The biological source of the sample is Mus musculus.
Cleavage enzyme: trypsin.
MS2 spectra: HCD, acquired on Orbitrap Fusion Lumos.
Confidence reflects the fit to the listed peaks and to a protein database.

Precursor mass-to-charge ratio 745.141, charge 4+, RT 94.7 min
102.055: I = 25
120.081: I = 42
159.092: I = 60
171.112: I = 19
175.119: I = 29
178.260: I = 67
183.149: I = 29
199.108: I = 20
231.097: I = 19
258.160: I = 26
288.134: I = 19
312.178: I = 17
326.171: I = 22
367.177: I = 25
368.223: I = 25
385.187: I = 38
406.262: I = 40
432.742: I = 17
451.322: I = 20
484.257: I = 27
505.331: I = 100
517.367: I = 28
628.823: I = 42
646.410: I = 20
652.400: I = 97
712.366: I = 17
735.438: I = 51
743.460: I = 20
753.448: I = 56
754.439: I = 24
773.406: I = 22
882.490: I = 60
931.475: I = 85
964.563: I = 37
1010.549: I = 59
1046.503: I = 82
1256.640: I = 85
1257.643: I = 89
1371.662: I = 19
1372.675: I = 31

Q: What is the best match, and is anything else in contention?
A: [TMTpro]-TVFTEQPTWVIDPIDGTTNFVHR (0.99)

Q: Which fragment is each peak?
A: imm. E (102.06), imm. F (120.08), imm. W (159.09), int. PT-CO (171.11), y1 (175.12), int. PT (199.11), int. TE (231.10), int. TW (288.13), y2 (312.18), int. IDP (326.17), int. PTW-H2O (367.18), int. PTW (385.19), b1 (406.26), int. PTWV (484.26), b2 (505.33), y11²⁺ (628.82), b3 (652.40), int. PTWVID (712.37), b4-H2O (735.44), b4 (753.45), y6 (773.41), b5 (882.49), y8 (931.48), b6 (1010.55), y9 (1046.50), y11 (1256.64), y11 isotope (1257.64), y12 (1371.66), y12 isotope (1372.68)

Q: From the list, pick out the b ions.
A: b1, b2, b3, b4, b5 and b6.